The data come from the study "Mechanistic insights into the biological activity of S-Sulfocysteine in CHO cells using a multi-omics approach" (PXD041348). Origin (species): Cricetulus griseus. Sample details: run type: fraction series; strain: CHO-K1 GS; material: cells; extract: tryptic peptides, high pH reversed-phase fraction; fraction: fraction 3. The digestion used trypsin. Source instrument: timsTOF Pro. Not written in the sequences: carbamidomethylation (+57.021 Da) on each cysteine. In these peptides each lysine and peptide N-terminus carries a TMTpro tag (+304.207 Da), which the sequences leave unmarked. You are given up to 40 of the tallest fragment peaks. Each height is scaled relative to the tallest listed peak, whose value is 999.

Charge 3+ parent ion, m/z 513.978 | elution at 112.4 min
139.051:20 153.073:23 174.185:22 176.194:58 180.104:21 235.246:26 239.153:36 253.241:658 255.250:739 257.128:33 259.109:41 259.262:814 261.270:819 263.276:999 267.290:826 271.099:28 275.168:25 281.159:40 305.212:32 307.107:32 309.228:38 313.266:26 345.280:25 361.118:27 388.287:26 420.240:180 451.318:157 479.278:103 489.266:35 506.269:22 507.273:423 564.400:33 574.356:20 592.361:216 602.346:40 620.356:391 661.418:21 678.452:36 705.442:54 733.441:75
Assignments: y1 = 451.318 | y2 = 564.400 | y3 = 678.452 | b1 = 420.240 | b2 = 507.273 | b3 = 620.356 | b4 = 733.441 | y3-17 = 661.418 | b2-18 = 489.266 | b3-18 = 602.346 | a2 = 479.278 | a3 = 592.361 | a4 = 705.442 | cleaved tag = 305.212
Assignment: DSLIENLK (confidence 0.99)
Mods: only the fixed ones
Intensity explained: 25%
Bond coverage: 7 of 7
Order not fixed by the main ion series: none